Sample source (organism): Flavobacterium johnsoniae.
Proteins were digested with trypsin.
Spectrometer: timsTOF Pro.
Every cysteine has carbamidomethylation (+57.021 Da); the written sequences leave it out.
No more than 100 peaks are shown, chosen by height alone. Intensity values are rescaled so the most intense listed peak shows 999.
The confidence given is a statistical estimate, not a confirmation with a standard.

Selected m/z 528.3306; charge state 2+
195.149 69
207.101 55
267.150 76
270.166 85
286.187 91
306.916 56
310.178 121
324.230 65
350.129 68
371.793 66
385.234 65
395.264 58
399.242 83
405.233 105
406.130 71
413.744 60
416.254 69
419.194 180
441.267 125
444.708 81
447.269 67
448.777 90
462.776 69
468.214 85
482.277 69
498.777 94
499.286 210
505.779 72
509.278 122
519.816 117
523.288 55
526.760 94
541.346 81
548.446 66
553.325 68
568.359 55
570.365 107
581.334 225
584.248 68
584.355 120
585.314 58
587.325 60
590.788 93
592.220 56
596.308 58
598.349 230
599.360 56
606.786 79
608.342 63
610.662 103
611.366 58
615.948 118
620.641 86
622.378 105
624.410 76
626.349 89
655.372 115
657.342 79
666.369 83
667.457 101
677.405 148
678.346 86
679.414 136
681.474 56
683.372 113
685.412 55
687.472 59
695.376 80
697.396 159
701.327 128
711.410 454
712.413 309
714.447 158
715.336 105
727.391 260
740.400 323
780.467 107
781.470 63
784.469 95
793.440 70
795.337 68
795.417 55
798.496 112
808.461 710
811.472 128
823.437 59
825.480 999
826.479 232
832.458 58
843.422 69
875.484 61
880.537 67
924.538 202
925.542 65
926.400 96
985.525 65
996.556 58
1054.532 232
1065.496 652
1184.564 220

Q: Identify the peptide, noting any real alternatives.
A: IKEQVLNVL (0.95)

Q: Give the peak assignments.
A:
mz,ion
825.480,b7
808.461,b7-NH3
826.479,b7 isotope
598.349,b5
581.334,b5-NH3
499.286,b4
924.538,b8
441.267,y4-NH3
519.816,parent-NH3^2+
462.776,b8^2+
925.542,b8 isotope
685.412,y6

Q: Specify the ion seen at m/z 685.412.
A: The ion observed at m/z 685.412 is y6. It represents the last 6 residues (QVLNVL), charge 1+.

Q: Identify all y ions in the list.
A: y6.

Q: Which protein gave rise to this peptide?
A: YicC family protein (BKM63_04880, A0A1J7BY47), residues 278 to 286; number of other genes with the same peptide: 1.

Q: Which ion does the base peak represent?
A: mz=825.480; ion=b7; description=the first 7 residues (IKEQVLN), charge 1+